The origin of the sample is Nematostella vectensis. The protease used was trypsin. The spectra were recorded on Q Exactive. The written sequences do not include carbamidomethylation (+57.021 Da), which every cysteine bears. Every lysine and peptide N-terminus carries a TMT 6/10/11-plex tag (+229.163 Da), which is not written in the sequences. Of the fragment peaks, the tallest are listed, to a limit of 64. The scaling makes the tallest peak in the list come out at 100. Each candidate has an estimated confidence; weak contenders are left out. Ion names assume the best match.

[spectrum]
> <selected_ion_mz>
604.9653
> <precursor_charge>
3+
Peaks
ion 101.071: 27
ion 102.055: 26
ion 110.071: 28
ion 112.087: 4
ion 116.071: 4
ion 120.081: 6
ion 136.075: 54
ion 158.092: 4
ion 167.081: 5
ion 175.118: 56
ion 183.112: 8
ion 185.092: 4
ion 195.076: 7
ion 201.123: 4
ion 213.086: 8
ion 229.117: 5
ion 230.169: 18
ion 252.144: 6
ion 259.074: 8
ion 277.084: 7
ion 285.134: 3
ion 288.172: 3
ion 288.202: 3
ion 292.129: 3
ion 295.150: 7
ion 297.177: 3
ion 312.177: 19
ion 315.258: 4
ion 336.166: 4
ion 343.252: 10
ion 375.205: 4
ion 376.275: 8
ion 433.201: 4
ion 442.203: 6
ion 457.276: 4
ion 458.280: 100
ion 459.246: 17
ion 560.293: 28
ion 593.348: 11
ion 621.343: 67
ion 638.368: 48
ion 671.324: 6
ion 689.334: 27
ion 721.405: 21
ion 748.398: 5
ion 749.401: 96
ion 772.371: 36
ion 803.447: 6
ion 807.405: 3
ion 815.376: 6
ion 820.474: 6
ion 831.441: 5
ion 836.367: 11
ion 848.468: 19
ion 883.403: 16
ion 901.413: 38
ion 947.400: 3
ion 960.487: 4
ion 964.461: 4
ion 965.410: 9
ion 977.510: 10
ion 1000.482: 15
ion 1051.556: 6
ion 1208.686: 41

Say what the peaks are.
175.12 (y1); 312.18 (y2); 459.25 (y3); 560.29 (y4); 689.33 (y5); 836.37 (y6); 965.41 (y7); 343.25 (b1); 458.28 (b2); 621.34 (b3); 749.40 (b4); 848.47 (b5); 977.51 (b6); 158.09 (y1-NH3); 295.15 (y2-NH3); 671.32 (y5-H2O); 336.17 (y5-H2O^2); 772.37 (y6-CH4SO); 901.41 (y7-CH4SO); 947.40 (y7-H2O); 1000.48 (y8-CH4SO); 831.44 (b5-NH3); 960.49 (b6-NH3); 315.26 (a1); 593.35 (a3); 721.41 (a4); 820.47 (a5); 201.12 (VE-CO internal); 229.12 (VE internal); 259.07 (EM(+15.99)-H2O internal); 277.08 (EM(+15.99) internal); 285.13 (FH internal); 292.13 (YQ internal); 101.07 (imm. Q); 102.06 (imm. E); 110.07 (imm. H); 112.09 (imm. R-NH3); 120.08 (imm. F); 136.08 (imm. Y); 230.17 (cleaved tag)

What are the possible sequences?
LDYQVEM(+15.99)ETFHR - confident

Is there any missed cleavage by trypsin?
No missed cleavages.

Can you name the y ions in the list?
y1, y2, y3, y4, y5, y6 and y7.